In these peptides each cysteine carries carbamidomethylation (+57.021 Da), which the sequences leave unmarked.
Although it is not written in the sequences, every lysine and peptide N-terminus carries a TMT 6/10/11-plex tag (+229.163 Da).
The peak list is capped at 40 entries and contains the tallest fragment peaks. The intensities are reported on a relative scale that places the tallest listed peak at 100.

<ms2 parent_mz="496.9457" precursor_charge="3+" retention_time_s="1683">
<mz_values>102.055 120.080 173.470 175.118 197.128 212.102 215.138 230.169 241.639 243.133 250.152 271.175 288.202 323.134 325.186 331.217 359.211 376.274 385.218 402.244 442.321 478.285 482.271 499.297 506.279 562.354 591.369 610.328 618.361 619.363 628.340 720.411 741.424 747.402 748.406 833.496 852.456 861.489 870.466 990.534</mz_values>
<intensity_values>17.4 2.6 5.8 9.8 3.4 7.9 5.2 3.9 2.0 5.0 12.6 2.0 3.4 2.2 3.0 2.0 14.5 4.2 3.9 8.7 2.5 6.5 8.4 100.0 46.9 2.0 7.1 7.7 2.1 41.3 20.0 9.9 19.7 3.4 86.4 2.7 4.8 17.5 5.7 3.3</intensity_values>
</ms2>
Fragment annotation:
imm. E: 102.055
imm. F: 120.080
y1: 175.118
internal-PN: 212.102
internal-LE-28: 215.138
cleaved tag: 230.169
y4-17(2+): 241.639
internal-LE: 243.133
y4(2+): 250.152
y2-17: 271.175
y2: 288.202
internal-PNI: 325.186
a1: 331.217
b1: 359.211
y3-17: 385.218
y3: 402.244
a2: 478.285
y4-17: 482.271
y4: 499.297
b2: 506.279
a3: 591.369
y5-18: 610.328
b3: 619.363
y5: 628.340
a4: 720.411
y6: 741.424
b4: 748.406
a5: 833.496
y7-18: 852.456
b5: 861.489
y7: 870.466
b6: 990.534
Leading candidate: EFLELEPNIR [confident, 99%]
PTMs: only the fixed ones
Molecular formula: C65[13C]4H110N15[15N]O20
Mass error: -2.3 ppm
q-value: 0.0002
Species: Chaetomium thermophilum
Precursor neutral mass: 1487.815 Da
Order not shown by the fragments: none

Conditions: This sample is of Thermochaetoides thermophila origin. Sample details: strain: CGMCC 3.17990; material: mycelium; medium: CCM medium; time: 3 days growth; temperature: 30, 50 and 55 °C mixed in one TMT set; fraction: 10. Protein cleavage by trypsin. Instrument: Q Exactive Plus; fragmentation: HCD.